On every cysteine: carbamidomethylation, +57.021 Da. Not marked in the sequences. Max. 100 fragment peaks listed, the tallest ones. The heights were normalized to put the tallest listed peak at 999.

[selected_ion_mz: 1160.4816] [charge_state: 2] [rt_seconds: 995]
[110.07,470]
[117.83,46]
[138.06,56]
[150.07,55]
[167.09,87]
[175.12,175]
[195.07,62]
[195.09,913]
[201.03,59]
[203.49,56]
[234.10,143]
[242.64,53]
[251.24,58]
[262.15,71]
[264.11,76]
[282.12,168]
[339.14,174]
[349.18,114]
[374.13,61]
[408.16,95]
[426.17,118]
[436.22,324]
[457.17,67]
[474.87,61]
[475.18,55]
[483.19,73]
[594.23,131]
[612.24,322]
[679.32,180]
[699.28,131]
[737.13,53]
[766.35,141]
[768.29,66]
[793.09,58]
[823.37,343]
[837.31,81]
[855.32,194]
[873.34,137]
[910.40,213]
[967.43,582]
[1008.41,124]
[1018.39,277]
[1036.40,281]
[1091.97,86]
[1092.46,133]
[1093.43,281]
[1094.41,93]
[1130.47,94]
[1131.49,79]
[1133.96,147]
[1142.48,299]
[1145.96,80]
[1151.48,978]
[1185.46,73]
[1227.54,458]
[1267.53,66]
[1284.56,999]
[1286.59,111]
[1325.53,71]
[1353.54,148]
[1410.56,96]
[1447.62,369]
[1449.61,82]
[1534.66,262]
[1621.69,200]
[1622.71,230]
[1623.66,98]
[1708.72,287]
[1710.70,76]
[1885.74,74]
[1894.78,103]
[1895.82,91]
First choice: HGSGSGQ(+0.98)SSSYGPYGSGSGWSSSR - 0.98
Modifications: deamidation on Q7
Elemental formula: C95H134N30O39
Calculated mass: 2318.9424 Da
Mass error: +2.7 ppm
Matched intensity: 78%
Bond coverage: 21 of 23
Protein match: Hornerin (HRNR, Q86YZ3)
Marked peaks:
y1: 175.12
y2: 262.15
y3: 349.18
y4: 436.22
y6: 679.32
y7: 766.35
y8: 823.37
y9: 910.40
y10: 967.43
y11: 1130.47
y12: 1227.54
y13: 1284.56
y14: 1447.62
y15: 1534.66
y16: 1621.69
y17: 1708.72
y19: 1894.78
b2: 195.09
b3: 282.12
b4: 339.14
b5: 426.17
b6: 483.19
b7: 612.24
b8: 699.28
b10: 873.34
b11: 1036.40
b12: 1093.43
b14: 1353.54
b15: 1410.56
y13-17: 1267.53
b3-18: 264.11
b5-18: 408.16
b7-18: 594.23
b9-18: 768.29
b10-18: 855.32
b11-18: 1018.39
a2: 167.09
a11: 1008.41
prec-18(2+): 1151.48
H immonium: 110.07

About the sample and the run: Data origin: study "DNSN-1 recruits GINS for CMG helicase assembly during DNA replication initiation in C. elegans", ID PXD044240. Taxonomy: Caenorhabditis elegans. Sample details: material: embryo extract; extract: immunoprecipitation of GFP- or TAP-tagged protein. Digested with trypsin. Run on Q Exactive.